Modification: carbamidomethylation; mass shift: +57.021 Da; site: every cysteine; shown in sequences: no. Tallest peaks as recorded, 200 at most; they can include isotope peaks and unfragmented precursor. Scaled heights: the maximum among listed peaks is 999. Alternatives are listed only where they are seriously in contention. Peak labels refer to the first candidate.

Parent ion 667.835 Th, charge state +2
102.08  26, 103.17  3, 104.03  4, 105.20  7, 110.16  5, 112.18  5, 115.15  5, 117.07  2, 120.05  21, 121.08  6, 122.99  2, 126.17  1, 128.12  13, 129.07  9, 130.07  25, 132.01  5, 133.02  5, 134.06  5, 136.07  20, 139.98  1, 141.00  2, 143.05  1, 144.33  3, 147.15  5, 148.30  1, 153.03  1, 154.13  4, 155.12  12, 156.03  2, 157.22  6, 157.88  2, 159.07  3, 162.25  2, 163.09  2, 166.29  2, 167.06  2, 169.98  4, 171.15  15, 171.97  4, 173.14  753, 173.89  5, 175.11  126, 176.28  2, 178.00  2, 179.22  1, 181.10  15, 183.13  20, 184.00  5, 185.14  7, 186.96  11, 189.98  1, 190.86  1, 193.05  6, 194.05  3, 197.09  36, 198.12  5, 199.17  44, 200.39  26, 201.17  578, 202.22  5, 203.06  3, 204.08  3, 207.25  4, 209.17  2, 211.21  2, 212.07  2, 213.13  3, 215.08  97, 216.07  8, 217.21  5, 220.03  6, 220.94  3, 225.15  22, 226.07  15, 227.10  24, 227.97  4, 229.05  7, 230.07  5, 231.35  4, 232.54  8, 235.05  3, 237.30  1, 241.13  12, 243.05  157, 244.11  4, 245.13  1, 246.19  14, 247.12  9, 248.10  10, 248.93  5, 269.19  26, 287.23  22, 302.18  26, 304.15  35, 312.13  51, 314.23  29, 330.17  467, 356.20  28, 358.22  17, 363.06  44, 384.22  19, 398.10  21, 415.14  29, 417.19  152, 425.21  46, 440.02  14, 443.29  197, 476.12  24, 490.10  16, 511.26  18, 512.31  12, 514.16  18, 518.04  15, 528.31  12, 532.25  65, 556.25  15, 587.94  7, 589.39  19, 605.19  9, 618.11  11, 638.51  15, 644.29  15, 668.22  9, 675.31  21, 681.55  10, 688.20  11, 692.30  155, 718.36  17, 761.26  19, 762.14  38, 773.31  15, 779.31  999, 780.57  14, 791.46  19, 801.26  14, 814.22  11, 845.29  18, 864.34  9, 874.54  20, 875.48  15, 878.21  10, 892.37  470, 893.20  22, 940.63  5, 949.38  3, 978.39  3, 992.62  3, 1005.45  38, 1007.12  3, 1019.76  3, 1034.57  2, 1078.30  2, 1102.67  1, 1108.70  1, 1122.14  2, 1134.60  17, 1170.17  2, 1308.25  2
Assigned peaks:
  175.11 y1
  304.15 y2
  417.19 y3
  532.25 y4
  692.30 y5
  779.31 y6
  892.37 y7
  1005.45 y8
  201.17 b2
  330.17 b3
  443.29 b4
  287.23 y2-NH3
  675.31 y5-NH3
  312.13 b3-H2O
  425.21 b4-H2O
  173.14 a2
  302.18 a3
  415.14 a4
  893.20 y7 isotope
Plausible peptides: {"SLELISCDLER": "secure, 99%"}
Modifications: only the fixed ones
Monoisotopic mass: 1333.6548 Da
Explained intensity: 73%
Bonds covered: 9 of 10
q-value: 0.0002
Neutral mass: 1333.655 Da
Order taken from the database: S1-L2

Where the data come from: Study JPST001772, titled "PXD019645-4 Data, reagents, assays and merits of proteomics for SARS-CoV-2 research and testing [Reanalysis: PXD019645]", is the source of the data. The digestion used trypsin. These spectra were measured on Orbitrap Fusion Lumos. The fragment scans are low resolution (about ±0.5 m/z).